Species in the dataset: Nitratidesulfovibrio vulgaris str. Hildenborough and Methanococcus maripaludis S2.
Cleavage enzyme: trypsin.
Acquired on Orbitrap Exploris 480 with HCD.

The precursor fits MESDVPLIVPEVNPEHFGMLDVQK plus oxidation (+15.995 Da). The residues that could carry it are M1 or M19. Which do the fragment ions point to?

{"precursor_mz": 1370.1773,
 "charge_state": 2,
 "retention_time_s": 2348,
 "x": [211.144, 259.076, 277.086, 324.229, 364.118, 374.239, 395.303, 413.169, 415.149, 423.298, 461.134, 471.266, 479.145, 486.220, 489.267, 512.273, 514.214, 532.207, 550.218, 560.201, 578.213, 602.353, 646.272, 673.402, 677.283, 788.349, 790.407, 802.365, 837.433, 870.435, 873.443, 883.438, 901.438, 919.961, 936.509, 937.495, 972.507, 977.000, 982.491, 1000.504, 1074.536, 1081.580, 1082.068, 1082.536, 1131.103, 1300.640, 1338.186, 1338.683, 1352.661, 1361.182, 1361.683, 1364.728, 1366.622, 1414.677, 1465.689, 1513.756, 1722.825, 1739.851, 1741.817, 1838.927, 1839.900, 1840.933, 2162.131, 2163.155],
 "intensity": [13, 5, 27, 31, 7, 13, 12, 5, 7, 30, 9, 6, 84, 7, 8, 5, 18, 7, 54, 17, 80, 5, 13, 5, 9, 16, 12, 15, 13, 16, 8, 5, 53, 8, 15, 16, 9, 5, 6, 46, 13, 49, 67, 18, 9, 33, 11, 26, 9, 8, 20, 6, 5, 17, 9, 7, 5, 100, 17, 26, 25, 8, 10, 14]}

The residue carrying it is M1: M[+15.9949]ESDVPLIVPEVNPEHFGMLDVQK. The assignment to M1 agrees with b4 at 479.145, b5 at 578.213 and y15 at 1739.851, while the assignment to M19 does not.

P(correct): 0.99
Fragment matches: y3 +VQK at 374.24; y4 +D at 489.27; y5 +L at 602.35; y7 +GM at 790.41; y8 +F at 937.50; y9 +H at 1074.54; y11 +PE at 1300.64; y12 +N at 1414.68; y13 +V at 1513.76; y15 +PE at 1739.85; y15^2 at 870.44; y16 +V at 1838.93; y16^2 at 919.96; y19 +PLI at 2162.13; y19^2 at 1081.58; y20^2 +V at 1131.10; b2 +M[+15.9949]E at 277.09; b3 +S at 364.12; b4 +D at 479.15; b5 +V at 578.21; b7 +PL at 788.35; b8 +I at 901.44; b9 +V at 1000.50; y15-NH3 at 1722.83; b2-H2O at 259.08; b4-CH4SO at 415.15; b4-H2O at 461.13; b5-CH4SO at 514.21; b5-H2O at 560.20; b8-CH4SO at 837.43; b8-H2O at 883.44; b9-CH4SO at 936.51; b9-H2O at 982.49; a5 at 550.22; a8 at 873.44; a9 at 972.51; prec-H2O^2 at 1361.18; prec-NH3^2 at 1361.68; int. PL at 211.14; int. PLI at 324.23; int. VPLI at 423.30